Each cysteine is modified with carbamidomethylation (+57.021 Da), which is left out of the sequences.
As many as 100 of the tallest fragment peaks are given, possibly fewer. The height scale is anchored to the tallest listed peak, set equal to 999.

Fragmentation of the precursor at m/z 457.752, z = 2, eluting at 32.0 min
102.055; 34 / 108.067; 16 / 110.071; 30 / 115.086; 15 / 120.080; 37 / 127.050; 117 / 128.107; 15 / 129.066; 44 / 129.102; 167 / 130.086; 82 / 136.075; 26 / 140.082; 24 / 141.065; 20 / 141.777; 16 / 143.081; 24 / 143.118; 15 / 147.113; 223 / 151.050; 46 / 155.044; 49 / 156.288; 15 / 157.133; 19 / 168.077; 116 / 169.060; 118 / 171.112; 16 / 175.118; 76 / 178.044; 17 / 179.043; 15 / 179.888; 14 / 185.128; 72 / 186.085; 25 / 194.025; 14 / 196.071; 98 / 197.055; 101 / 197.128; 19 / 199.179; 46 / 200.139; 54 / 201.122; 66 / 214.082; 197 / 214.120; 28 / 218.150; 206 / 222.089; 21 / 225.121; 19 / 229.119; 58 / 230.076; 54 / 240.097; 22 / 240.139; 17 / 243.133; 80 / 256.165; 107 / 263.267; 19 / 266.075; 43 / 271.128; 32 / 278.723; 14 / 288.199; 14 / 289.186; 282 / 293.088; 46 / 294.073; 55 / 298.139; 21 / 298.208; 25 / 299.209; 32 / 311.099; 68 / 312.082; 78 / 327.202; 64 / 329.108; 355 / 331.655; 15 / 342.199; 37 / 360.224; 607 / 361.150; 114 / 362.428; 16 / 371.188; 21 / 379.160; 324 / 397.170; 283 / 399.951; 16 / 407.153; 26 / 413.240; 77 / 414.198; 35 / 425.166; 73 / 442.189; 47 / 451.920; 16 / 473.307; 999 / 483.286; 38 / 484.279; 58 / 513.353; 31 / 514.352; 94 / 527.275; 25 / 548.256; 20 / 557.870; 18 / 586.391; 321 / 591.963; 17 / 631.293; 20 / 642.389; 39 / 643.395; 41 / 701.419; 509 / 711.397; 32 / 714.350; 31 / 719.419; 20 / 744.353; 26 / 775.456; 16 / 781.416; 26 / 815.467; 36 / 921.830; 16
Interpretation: [Acetyl]-GNDIIAAAK
Probability: 0.99
Modified residues: acetylation on the N-terminus | Calculated mass: 913.4869 Da | Share of listed intensity explained: 65% | Backbone bonds with an ion: 8 of 8 | From protein: Vinculin (VCL, P18206) | Protein's organism: Homo sapiens | Precursor neutral mass: 913.489 Da | Order not fixed by the main ion series: none
Explained peaks: {"y1": 147.113, "y2": 218.150, "y3": 289.186, "y4": 360.224, "y5": 473.307, "y6": 586.391, "y7": 701.419, "y8": 815.467, "b2": 214.082, "b3": 329.108, "b4": 442.189, "y1-H2O": 129.102, "y1-NH3": 130.086, "y2-H2O": 200.139, "y2-NH3": 201.122, "b2-H2O": 196.071, "b2-NH3": 197.055, "b3-H2O": 311.099, "b3-NH3": 312.082, "b4-NH3": 425.166, "a2": 186.085, "a4": 414.198, "int AA-CO": 115.086, "int AA": 143.081, "int IA-CO": 157.133, "int IA": 185.128, "int AAA": 214.120, "int DI": 229.119, "int ND": 230.076, "int IAA": 256.165, "int IAAA": 327.202, "int DII": 342.199, "int DIIA": 413.240}

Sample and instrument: Source organism: Homo sapiens. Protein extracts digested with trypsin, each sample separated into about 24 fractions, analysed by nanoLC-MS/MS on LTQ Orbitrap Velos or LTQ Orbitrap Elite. The peptides result from digestion with trypsin. Fragmentation type: HCD.